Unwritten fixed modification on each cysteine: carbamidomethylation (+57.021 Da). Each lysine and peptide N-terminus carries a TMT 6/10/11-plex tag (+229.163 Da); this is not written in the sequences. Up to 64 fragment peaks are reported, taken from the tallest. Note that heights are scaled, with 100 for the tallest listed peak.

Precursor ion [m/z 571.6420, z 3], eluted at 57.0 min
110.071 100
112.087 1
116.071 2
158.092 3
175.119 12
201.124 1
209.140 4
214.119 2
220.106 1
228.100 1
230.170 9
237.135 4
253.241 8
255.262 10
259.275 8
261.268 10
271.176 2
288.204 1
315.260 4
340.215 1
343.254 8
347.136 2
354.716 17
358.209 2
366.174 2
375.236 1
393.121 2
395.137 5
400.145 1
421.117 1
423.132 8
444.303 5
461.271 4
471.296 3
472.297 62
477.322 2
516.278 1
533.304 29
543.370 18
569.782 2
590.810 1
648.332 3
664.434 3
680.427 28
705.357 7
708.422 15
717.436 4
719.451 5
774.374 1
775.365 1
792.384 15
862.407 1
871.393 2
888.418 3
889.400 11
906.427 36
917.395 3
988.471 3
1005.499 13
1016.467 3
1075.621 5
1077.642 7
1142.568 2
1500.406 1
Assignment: IEVHVNSGDGTSLR (99%)
Modifications: only the fixed ones; Calculated mass: 1711.9056 Da; Precursor mass error: -0.8 ppm; Matched intensity: 81%; Backbone bonds with an ion: 11 of 13; Source protein: Laminin subunit alpha-1 (Lama1, P19137); Protein positions: 2560-2573; Species: Mus musculus; Precursor neutral mass: 1711.904 Da
Explained peaks: 175.12 = y1, 288.20 = y2, 375.24 = y3, 533.30 = y5, 648.33 = y6, 705.36 = y7, 792.38 = y8, 906.43 = y9, 1005.50 = y10, 343.25 = b1, 472.30 = b2, 708.42 = b4, 354.72 = b4 2+, 461.27 = b6 2+, 590.81 = b9 2+, 158.09 = y1-NH3, 271.18 = y2-NH3, 358.21 = y3-NH3, 516.28 = y5-NH3, 774.37 = y8-H2O, 775.37 = y8-NH3, 888.42 = y9-H2O, 889.40 = y9-NH3, 988.47 = y10-NH3, 315.26 = a1, 444.30 = a2, 543.37 = a3, 680.43 = a4, 201.12 = SL internal, 209.14 = VH-CO internal, 214.12 = VN internal, 237.14 = VH internal, 366.17 = EVH internal, 110.07 = immonium H, 112.09 = immonium R-NH3, 230.17 = tag ion

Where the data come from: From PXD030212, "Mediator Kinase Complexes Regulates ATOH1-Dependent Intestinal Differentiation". The sample was taken from Mus musculus. The sample: material: small intestinal organoids. Peptides were generated by digestion with trypsin. The spectra were recorded on Orbitrap Exploris 480.